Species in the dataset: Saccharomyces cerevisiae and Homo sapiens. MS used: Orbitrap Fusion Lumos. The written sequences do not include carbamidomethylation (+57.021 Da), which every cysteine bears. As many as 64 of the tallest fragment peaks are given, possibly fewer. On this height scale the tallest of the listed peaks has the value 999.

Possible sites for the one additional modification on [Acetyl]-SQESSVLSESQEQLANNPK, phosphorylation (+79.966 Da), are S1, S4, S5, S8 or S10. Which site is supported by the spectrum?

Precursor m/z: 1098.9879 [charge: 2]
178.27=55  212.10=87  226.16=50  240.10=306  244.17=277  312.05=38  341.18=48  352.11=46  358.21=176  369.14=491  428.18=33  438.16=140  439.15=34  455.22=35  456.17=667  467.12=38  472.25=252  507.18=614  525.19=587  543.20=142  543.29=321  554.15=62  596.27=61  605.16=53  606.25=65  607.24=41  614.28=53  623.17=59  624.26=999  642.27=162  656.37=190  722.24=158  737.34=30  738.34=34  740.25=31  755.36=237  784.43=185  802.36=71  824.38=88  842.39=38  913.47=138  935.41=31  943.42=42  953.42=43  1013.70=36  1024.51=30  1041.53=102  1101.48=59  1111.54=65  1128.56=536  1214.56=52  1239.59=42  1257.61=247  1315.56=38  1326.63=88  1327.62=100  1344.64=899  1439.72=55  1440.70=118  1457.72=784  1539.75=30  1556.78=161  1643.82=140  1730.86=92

The modification is placed on S1, which gives [Acetyl]-S[Phospho]QESSVLSESQEQLANNPK. b3 at 467.12 and y16 at 1730.86: consistent with S1, not with S4. The modification must be on S1, not on S5, to fit b4 at 554.15, y15 at 1643.82 and y16 at 1730.86. Ion(s) y12 at 1344.64, y13 at 1457.72 and y14 at 1556.78: match for S1, no match for S8.

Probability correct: 0.99
Matched peaks:
244.17: y2
358.21: y3
472.25: y4
543.29: y5
656.37: y6
784.43: y7
913.47: y8
1041.53: y9
1128.56: y10
1257.61: y11
1344.64: y12
1457.72: y13
1556.78: y14
1643.82: y15
1730.86: y16
467.12: b3
554.15: b4
740.25: b6
226.16: y2-18
341.18: y3-17
455.22: y4-17
1024.51: y9-17
1111.54: y10-17
1239.59: y11-18
1326.63: y12-18
1327.62: y12-17
1439.72: y13-18
1440.70: y13-17
240.10: b2-98
369.14: b3-98
456.17: b4-98
543.20: b5-98
623.17: b5-18
642.27: b6-98
722.24: b6-18
755.36: b7-98
842.39: b8-98
1315.56: b12-98
212.10: NP internal